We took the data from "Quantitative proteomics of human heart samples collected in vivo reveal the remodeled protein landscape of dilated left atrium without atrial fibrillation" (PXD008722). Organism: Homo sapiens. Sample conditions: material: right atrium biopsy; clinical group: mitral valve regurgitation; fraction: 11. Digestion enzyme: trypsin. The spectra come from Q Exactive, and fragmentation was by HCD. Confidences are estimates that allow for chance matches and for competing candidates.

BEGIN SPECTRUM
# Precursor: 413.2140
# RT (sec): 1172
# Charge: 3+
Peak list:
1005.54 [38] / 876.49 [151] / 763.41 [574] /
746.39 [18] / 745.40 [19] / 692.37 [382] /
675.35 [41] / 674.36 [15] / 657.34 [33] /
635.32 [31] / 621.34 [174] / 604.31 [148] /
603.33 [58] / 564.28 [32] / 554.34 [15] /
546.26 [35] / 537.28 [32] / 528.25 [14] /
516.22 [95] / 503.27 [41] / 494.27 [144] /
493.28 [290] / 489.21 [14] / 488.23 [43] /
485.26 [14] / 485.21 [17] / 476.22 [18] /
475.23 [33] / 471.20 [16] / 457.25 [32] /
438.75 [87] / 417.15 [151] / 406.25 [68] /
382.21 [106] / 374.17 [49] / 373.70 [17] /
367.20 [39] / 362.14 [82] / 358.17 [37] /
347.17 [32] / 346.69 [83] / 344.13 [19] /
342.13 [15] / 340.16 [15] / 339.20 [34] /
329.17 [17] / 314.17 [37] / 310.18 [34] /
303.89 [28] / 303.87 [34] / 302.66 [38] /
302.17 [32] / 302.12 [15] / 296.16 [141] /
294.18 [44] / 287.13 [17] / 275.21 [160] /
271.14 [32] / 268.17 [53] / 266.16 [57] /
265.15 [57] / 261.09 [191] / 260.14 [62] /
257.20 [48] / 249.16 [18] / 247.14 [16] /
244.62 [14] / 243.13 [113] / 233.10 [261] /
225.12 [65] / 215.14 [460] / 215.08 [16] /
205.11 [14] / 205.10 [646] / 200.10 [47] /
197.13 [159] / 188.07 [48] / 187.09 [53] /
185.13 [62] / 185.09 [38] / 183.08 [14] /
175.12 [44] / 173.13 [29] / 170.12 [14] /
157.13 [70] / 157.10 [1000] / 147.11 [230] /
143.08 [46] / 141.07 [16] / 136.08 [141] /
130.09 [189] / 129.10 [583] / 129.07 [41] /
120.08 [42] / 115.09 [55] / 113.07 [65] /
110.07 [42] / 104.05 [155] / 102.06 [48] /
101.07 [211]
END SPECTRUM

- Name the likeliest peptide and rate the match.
  - TMELAAQSMKK (99%)

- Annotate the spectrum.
  imm Q (101.07), imm E (102.06), imm M (104.05), int(AA-CO) (115.09), y1-H2O (129.10), y1-NH3 (130.09), int(AA) (143.08), y1 (147.11), int(LA-CO) (157.13), int(LA) (185.13), int(AQ) (200.10), a2 (205.10), b2-H2O (215.08), int(EL-CO) (215.14), int(EL-H2O) (225.12), b2 (233.10), int(EL) (243.13), y4 2+ (247.14), y2-H2O (257.20), int(MK) (260.14), int(ME) (261.09), int(AAQ) (271.14), y2 (275.21), int(AQS) (287.13), int(ELA-H2O) (296.16), y5-H2O 2+ (302.17), y5-NH3 2+ (302.66), int(ELA) (314.17), b3-H2O (344.13), y6 2+ (346.69), int(SMK) (347.17), int(AAQS) (358.17), b3 (362.14), y7-NH3 2+ (373.70), int(MEL) (374.17), y7 2+ (382.21), y3 (406.25), y8 2+ (438.75), b4 (475.23), y4 (493.28), y9-H2O 2+ (494.27), y9 2+ (503.27), b5-H2O (528.25), b5 (546.26), y5-H2O (603.33), y5-NH3 (604.31), y5 (621.34), y6-H2O (674.36), y6-NH3 (675.35), y6 (692.37), y7-H2O (745.40), y7-NH3 (746.39), y7 (763.41), y8 (876.49), y9 (1005.54)

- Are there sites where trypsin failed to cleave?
  1 left uncut: after K10.

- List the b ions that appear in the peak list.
  b2, b3, b4 and b5.

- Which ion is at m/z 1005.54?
  m/z 1005.54 is assigned as y9, that is, the last 9 residues (ELAAQSMKK), charge 1+.